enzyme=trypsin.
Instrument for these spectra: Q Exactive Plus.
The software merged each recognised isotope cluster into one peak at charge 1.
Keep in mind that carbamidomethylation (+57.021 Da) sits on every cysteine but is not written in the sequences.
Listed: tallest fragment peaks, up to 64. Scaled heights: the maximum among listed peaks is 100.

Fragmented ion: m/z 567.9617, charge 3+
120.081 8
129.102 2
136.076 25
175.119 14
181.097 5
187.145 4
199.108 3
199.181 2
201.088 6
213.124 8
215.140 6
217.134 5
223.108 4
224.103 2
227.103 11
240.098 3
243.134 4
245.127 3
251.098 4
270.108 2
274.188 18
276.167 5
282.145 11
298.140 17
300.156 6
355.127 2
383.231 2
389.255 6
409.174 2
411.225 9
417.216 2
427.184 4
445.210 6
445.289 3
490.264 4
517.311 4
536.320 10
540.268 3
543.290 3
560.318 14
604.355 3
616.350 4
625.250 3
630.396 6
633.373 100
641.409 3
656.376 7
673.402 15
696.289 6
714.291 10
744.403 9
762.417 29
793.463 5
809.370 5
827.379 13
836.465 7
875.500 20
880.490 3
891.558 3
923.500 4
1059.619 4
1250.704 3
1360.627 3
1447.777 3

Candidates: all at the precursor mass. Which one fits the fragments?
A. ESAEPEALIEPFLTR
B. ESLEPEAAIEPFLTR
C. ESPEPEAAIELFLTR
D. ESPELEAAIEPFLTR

It's A: ESAEPEALIEPFLTR. Match counts for b and y ions: 10 for A, 8 for B, 5 for C and 8 for D.

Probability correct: 0.99
What each peak is:
120.08: immonium F
175.12: y_1
187.15: int(LT-CO)
199.11: int(EP-CO)
201.09: int(AE)
215.14: int(LT)
217.13: int(PF-CO)
227.10: int(EP)
243.13: int(IE)
245.13: int(PF)
270.11: b_3-H2O
276.17: y_2
298.14: int(AEP)
389.26: y_3
411.23: int(PEAL)
427.18: int(AEPE)
536.32: y_4
616.35: y_5-NH3
625.25: b_6-H2O
633.37: y_5
696.29: b_7-H2O
714.29: b_7
744.40: y_6-H2O
762.42: y_6
809.37: b_8-H2O
827.38: b_8
875.50: y_7
1059.62: y_9